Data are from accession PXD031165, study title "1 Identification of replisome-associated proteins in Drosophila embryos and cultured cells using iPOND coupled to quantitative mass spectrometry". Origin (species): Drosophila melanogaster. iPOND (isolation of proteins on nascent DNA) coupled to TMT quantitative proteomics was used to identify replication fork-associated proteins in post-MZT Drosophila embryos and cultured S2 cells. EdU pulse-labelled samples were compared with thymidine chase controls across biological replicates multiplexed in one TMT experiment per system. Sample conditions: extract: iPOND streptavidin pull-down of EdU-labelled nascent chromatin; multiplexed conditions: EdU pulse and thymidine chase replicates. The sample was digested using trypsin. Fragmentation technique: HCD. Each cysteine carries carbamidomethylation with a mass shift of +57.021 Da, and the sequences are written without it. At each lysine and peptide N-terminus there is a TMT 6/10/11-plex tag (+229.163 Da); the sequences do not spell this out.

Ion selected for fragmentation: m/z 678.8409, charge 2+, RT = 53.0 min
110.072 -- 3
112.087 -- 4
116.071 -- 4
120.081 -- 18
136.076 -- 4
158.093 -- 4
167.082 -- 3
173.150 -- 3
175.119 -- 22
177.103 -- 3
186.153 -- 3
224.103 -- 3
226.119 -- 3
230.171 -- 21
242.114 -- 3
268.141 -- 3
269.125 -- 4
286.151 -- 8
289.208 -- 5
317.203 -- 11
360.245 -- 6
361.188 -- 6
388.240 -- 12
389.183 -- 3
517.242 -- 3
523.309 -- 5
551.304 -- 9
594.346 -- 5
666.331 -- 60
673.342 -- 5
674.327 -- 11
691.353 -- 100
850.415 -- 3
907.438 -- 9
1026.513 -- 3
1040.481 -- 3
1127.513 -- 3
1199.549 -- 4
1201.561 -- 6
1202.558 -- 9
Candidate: SAYDPSGFQR 99%
PTMs: only the fixed ones | Mass error: -0.0 ppm | Backbone bonds with an ion: 7 of 9 | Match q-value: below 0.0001 | Protein match: GATA-binding factor A (pnr, P52168) | Observed mass: 1355.667 Da | Order not shown by the fragments: P5-S6, F8-Q9
Labelled peaks: immonium R-NH3 (112.09), immonium F (120.08), immonium Y (136.08), y1-NH3 (158.09), y1 (175.12), int PSG-H2O (224.10), intact tag (230.17), int PSG (242.11), y2-NH3 (286.15), a1 (289.21), b1 (317.20), a2 (360.25), b2 (388.24), int PSGF (389.18), int PSGFQ (517.24), a3 (523.31), b3 (551.30), b4 (666.33), y6-H2O (673.34), y6-NH3 (674.33), y6 (691.35), b6 (850.42), b7 (907.44), y9 (1040.48)